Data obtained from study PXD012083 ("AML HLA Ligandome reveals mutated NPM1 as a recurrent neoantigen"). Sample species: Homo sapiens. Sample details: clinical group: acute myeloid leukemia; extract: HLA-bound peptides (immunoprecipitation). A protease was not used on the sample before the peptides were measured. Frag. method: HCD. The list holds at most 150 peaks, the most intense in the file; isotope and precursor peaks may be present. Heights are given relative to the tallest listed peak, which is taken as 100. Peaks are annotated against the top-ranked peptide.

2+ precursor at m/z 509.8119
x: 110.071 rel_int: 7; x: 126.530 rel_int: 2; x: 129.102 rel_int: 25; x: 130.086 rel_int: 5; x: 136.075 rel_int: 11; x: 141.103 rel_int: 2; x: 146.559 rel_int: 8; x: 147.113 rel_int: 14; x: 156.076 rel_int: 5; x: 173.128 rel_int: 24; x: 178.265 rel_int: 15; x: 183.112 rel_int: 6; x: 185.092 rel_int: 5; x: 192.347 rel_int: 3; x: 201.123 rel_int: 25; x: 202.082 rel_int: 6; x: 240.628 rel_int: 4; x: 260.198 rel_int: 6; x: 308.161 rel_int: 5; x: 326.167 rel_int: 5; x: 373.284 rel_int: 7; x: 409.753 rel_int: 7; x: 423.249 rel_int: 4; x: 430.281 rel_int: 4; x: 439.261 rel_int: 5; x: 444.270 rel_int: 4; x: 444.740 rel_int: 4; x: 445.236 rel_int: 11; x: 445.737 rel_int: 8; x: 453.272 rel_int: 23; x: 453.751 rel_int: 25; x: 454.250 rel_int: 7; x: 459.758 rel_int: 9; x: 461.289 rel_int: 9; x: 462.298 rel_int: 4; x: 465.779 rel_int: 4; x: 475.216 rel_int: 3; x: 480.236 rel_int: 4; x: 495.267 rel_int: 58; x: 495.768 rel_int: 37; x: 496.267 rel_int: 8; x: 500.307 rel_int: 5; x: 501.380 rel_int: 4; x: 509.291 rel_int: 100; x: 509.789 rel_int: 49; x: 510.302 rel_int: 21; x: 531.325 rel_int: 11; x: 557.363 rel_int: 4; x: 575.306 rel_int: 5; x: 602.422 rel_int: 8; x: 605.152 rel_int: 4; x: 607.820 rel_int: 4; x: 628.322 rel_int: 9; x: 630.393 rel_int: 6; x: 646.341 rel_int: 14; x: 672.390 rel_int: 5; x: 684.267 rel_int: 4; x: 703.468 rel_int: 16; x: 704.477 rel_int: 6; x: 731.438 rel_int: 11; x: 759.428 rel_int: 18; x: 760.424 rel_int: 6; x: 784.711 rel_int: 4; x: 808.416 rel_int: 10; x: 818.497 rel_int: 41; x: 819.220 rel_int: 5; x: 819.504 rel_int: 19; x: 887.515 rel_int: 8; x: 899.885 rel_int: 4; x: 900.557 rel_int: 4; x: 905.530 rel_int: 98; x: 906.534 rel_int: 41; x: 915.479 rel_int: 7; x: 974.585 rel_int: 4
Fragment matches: 147.113 y1, 260.198 y2, 373.284 y3, 501.380 y4, 602.422 y5, 703.468 y6, 818.497 y7, 409.753 y7²⁺, 905.530 y8, 453.272 y8²⁺, 201.123 b2, 646.341 b6, 759.428 b7, 129.102 y1-H2O, 130.086 y1-NH3, 887.515 y8-H2O, 444.270 y8-H2O²⁺, 183.112 b2-H2O, 628.322 b6-H2O, 173.128 a2, 704.477 y6 isotope, 760.424 b7 isotope, 819.504 y7 isotope, 906.534 y8 isotope
Top hit: ISDTTKLLK
Confidence: 99%
Molecular formula: C45H83N11O15; Backbone bonds with an ion: 8 of 8; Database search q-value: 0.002; Order not fixed by the main ion series: none